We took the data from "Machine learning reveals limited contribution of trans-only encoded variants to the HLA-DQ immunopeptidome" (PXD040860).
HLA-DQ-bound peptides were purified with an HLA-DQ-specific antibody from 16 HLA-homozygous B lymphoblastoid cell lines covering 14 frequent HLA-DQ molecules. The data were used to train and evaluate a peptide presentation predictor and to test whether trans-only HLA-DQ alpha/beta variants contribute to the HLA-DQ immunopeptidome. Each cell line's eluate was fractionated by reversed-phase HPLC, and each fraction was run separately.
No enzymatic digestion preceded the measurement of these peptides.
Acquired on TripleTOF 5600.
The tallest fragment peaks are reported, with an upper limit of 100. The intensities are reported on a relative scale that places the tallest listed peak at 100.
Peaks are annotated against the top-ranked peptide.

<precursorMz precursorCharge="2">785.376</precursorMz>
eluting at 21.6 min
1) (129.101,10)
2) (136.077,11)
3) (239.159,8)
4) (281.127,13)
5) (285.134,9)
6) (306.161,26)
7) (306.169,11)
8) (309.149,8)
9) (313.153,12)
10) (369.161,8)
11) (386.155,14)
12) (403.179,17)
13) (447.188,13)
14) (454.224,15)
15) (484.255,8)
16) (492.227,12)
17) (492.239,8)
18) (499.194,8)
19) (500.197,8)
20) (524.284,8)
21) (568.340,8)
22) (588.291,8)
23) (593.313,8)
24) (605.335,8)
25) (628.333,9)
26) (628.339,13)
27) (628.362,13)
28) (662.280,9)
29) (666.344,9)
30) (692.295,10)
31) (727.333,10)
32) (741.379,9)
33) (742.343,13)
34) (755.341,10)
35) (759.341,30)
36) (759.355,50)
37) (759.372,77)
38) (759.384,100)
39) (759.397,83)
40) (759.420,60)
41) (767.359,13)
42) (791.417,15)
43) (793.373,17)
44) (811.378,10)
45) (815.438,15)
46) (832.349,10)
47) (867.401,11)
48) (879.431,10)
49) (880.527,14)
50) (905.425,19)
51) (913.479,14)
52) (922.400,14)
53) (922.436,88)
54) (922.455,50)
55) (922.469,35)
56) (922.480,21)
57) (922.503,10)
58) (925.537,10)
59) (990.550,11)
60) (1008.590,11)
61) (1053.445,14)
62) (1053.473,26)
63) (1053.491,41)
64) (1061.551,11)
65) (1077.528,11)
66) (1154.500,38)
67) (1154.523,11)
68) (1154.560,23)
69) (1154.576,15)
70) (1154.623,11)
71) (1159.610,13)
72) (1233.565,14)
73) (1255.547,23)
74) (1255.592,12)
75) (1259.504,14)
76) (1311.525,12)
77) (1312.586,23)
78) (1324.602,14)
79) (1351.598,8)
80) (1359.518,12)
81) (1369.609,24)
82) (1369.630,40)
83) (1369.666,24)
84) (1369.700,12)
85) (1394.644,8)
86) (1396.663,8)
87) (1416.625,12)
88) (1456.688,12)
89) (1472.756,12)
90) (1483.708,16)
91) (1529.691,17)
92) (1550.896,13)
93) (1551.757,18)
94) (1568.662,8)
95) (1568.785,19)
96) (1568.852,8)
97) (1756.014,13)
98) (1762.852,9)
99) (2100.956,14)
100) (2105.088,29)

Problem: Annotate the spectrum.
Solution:
imm Y 136.077
y2 306.161
y3-H2O 403.179
y4 492.227
y5-NH3 588.291
y7-H2O 741.379
y7 759.384
b8 811.378
y8-NH3 905.425
y8 922.436
y9 1053.491
y10 1154.523
y11 1255.592
y12 1312.586
y13-H2O 1351.598
y13 1369.630

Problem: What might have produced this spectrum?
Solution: LSGGTTMYPGIADRM
Chance of being right: 0.99
Also possible: none in contention

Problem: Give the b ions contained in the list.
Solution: b8.